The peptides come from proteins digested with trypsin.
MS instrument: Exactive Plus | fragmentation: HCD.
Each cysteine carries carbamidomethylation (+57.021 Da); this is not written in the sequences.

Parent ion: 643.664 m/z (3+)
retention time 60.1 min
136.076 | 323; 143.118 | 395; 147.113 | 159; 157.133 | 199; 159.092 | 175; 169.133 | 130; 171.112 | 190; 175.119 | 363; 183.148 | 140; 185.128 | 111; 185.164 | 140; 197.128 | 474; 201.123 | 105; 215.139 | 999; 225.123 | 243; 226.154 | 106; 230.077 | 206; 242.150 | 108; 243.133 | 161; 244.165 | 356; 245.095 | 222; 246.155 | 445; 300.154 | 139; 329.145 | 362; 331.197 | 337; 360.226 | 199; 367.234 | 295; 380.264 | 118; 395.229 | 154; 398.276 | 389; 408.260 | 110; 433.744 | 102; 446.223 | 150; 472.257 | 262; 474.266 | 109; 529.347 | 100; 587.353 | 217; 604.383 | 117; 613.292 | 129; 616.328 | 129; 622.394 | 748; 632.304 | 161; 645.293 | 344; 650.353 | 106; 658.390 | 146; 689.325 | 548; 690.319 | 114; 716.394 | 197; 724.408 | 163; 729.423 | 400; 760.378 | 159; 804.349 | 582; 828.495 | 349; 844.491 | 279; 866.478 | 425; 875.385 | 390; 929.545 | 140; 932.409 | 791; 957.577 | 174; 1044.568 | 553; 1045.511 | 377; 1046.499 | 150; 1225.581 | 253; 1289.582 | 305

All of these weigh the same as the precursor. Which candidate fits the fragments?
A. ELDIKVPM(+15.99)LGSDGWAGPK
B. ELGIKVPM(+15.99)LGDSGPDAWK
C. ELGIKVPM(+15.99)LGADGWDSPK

ELGIKVPM(+15.99)LGADGWDSPK, choice C.

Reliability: 99%
Labelled peaks:
215.139  a2
932.409  y9
622.394  b6-18
804.349  y7
689.325  y6
197.128  internal-VP
866.478  b8-18
143.118  internal-LG-28
875.385  y8
398.276  internal-GIKV
244.165  y2
645.293  y12^2
331.197  y3
1289.582  y12
472.257  internal-KVPM(+15.99)
1225.581  y12-64
225.123  b2-18
245.095  internal-PM(+15.99)
360.226  b7-18^2
171.112  internal-LG
159.092  immonium W
243.133  b2
632.304  y5
147.113  y1
395.229  b4-18
446.223  y4
300.154  b3
169.133  internal-VP-28
613.292  y12-64^2
242.150  internal-LGA
226.154  y2-18
433.744  b8-18^2